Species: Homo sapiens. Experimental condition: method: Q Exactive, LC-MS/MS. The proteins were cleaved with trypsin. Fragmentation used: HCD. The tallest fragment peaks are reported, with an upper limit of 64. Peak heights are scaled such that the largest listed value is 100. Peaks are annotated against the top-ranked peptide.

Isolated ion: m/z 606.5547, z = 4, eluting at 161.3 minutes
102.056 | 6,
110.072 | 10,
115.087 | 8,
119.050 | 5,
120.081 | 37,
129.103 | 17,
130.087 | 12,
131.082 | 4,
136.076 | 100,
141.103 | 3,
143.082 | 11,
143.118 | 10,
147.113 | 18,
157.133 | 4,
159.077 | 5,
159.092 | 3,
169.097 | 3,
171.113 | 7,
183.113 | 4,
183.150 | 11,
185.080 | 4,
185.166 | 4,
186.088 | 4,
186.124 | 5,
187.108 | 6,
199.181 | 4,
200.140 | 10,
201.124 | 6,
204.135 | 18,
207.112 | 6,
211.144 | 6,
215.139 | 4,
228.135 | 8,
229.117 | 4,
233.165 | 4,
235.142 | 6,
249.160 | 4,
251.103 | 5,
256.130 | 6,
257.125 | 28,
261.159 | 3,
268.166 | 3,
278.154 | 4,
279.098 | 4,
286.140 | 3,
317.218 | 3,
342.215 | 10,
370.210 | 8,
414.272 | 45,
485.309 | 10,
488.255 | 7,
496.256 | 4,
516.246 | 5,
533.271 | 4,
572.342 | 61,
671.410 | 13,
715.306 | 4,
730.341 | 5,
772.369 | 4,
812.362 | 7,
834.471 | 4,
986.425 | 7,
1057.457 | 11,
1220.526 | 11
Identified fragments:
136.076,imm(Y)
572.342,y(6)
414.272,y(4)
120.081,imm(F)
257.125,b(3)
204.135,y(2)
147.113,y(1)
129.103,y(1)-H2O
671.410,y(7)
130.087,y(1)-NH3
143.082,b(2)
183.150,PI-CO internal
110.072,imm(H)
143.118,IG-CO internal
200.140,NL-CO internal
485.309,y(5)
342.215,a(4)
370.210,b(4)
115.087,a(2)
228.135,NL internal
171.113,IG internal
256.130,SAP internal
211.144,PI internal
201.124,LD-CO internal
187.108,y(2)-NH3
159.077,AS internal
251.103,DY-CO internal
186.124,y(2)-H2O
516.246,b(5)-NH3
131.082,AS-CO internal
229.117,LD internal
279.098,DY internal
186.088,AN internal
834.471,y(8)
533.271,b(5)
233.165,FL-CO internal
317.218,y(3)
169.097,AP internal
141.103,AP-CO internal
268.166,PIG internal
261.159,FL internal
Top candidate: AANLYASSPHSDFLDYVSAPIGK [almost certain]
Molecular formula: C110H163N27O35 | Theoretical neutral mass: 2422.1805 Da | Explained intensity: 82% | Cleavages seen: 12 of 22 | Species: Homo sapiens | Observed mass: 2422.190 Da | Order not fixed by the main ion series: A6-D15